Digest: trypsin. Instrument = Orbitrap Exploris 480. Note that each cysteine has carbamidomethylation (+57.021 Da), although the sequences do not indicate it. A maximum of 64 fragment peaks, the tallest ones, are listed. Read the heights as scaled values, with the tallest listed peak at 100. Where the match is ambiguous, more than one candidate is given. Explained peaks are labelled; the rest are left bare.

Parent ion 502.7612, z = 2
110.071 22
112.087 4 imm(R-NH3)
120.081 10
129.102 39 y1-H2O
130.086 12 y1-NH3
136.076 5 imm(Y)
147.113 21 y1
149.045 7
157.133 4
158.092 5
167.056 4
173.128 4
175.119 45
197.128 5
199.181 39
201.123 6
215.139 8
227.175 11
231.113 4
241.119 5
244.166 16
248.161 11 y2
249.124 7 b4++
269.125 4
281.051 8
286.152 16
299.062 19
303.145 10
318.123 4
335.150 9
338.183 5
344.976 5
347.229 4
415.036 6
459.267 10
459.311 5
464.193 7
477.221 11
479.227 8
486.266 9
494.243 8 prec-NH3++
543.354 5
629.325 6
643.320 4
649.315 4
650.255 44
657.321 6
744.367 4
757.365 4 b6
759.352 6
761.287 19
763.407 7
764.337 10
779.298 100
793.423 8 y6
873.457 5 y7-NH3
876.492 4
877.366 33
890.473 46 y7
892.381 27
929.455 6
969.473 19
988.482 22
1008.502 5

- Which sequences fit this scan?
  #1 NPERPYTK | very high

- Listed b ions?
  b4 and b6.

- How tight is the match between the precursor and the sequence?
  Expected m/z 502.7616; deviation -0.8 ppm.

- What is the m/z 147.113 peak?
  The m/z 147.113 peak is y1, meaning the last residue (K), charge 1+.